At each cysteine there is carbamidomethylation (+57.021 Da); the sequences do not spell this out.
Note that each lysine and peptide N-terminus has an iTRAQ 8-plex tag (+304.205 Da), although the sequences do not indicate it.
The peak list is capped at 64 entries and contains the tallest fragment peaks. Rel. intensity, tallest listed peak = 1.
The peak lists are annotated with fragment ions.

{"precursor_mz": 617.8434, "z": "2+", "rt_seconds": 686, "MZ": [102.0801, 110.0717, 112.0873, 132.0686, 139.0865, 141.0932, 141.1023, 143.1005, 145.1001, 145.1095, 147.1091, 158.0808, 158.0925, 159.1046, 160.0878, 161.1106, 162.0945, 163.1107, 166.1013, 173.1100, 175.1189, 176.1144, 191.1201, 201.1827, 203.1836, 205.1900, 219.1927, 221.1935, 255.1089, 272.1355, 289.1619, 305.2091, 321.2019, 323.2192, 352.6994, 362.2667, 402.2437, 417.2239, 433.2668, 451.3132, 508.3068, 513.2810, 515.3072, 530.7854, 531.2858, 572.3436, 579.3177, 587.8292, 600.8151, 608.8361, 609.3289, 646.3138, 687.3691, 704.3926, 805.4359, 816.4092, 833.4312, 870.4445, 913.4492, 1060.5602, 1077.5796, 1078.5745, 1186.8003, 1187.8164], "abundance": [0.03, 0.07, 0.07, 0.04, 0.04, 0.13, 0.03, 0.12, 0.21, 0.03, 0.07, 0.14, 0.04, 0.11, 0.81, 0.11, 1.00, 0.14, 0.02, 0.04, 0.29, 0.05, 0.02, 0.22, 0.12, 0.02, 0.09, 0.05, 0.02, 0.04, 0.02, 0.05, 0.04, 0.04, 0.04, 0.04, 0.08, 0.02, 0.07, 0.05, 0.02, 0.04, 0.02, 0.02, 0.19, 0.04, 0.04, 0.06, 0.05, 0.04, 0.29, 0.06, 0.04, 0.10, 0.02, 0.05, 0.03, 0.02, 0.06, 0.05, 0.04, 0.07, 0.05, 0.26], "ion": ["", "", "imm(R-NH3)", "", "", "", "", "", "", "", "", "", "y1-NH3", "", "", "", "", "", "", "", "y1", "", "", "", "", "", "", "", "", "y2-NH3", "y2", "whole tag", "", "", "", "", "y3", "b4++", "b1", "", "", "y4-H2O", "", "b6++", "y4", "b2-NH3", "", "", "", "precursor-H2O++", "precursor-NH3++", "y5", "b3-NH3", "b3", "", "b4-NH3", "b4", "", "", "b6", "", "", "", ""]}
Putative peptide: QRDELNR
Assignment confidence: 0.99
Modified residues: only the fixed ones
Calculated mass: 1233.6733 Da
Precursor error: -0.8 ppm
Intensity explained: 26%
Cleavages seen: 6 of 6
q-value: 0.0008
Organism: Homo sapiens
Precursor neutral mass: 1233.672 Da

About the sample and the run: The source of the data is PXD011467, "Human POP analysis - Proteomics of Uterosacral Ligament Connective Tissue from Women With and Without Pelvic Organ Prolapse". Organism(s): Homo sapiens. Sample details: material: uterosacral ligament connective tissue. The peptides come from proteins digested with trypsin. MS instrument: Q Exactive.